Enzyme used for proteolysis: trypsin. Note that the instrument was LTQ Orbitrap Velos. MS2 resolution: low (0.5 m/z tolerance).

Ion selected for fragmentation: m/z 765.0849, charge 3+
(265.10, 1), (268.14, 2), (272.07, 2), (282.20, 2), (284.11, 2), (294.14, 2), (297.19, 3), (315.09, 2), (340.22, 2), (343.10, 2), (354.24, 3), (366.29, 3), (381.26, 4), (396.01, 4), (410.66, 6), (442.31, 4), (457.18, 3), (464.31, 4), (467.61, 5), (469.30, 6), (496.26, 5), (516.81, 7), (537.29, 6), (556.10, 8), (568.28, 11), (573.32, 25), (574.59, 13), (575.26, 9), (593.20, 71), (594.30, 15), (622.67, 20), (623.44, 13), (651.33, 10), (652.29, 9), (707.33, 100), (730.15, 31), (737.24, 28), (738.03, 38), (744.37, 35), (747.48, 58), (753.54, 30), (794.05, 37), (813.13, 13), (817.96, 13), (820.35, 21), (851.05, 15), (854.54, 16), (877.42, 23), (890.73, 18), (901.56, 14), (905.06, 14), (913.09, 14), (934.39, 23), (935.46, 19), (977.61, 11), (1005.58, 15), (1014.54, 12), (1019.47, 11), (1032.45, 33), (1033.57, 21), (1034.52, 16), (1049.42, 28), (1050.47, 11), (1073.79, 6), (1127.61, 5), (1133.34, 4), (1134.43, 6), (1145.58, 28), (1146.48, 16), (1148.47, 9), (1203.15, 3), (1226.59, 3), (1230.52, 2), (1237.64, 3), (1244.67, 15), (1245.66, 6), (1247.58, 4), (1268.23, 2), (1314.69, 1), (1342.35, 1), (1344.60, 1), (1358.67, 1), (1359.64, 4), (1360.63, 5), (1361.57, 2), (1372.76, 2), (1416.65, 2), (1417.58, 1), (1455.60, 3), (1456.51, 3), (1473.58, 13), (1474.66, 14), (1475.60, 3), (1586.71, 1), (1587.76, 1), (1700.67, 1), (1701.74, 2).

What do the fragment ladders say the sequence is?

At charge 3+, a precursor m/z of 765.0849 gives a neutral mass of 2292.233 Da.

y series from the C-terminal end, starting value H2O + H+ (19.018):
y2 294.14: +275.12 = possibly C(+57.02) + D, or F + K/Q, or K/Q + M(+15.99)
y3 381.26: +87.12 = S
y4 496.26: +115.00 = D
y5 593.20: +96.94 = P
y6 707.33: +114.13 = N
y7 820.35: +113.02 = L/I
y8 877.42: +57.07 = G
y9 934.39: +56.97 = G
y10 1049.42: +115.03 = D
y11 1148.47: +99.05 = V
From: last y ion; to: whole peptide (MH+); difference: 1144.77 = a stretch that the mass alone does not identify

Start at 1.007 (a proton) and follow the b series from the N-terminus:
b(n) 340.22: +339.21 = a stretch that the mass alone does not identify
b(n) 469.30: +129.08 = E
b(n) 568.28: +98.98 = V
b(n) 1032.45: +464.17 = a stretch that the mass alone does not identify
b(n) 1145.58: +113.13 = L/I
b(n) 1244.67: +99.09 = V
b(n) 1359.64: +114.97 = D
b(n) 1416.65: +57.01 = G
b(n) 1473.58: +56.93 = G
b(n) 1586.71: +113.13 = L/I

Together the steps give <339.21>EV<464.17>LVDGGLNPDS<275.12>, with each open stretch written as its mass. L stands for leucine or isoleucine, which have the same mass.

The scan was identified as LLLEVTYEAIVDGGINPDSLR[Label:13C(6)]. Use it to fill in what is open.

The gap of 339.21 is LLL, calculated 339.252.
The gap of 464.17 is TYEA, calculated 464.191.
The gap of 275.12 is LR[Label:13C(6)], calculated 275.205.
Whole peptide: calculated 2292.231 Da, measured 2292.233.

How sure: very high, 99%
Annotation:
mz,ion
294.14,y2
297.19,y5++
340.22,b3
354.24,y6++
381.26,y3
410.66,y7++
467.61,y9++
469.30,b4
496.26,y4
568.28,b5
573.32,b10++
574.59,y11++
593.20,y5
594.30,y5 13C
651.33,b6-H2O
707.33,y6
737.24,b14++
794.05,b15++
813.13,y15++
820.35,y7
851.05,b16++
854.54,y16-H2O++
877.42,y8
913.09,y17++
934.39,y9
977.61,y18++
1014.54,b9-H2O
1032.45,b9
1033.57,b9 13C
1049.42,y10
1050.47,y10 13C
1127.61,b10-H2O
1145.58,b10
1146.48,b10 13C
1148.47,y11
1226.59,b11-H2O
1244.67,b11
1245.66,b11 13C
1359.64,b12
1416.65,b13
1417.58,b13 13C
1455.60,b14-H2O
1456.51,b14-H2O 13C
1473.58,b14
1474.66,b14 13C
1586.71,b15
1587.76,b15 13C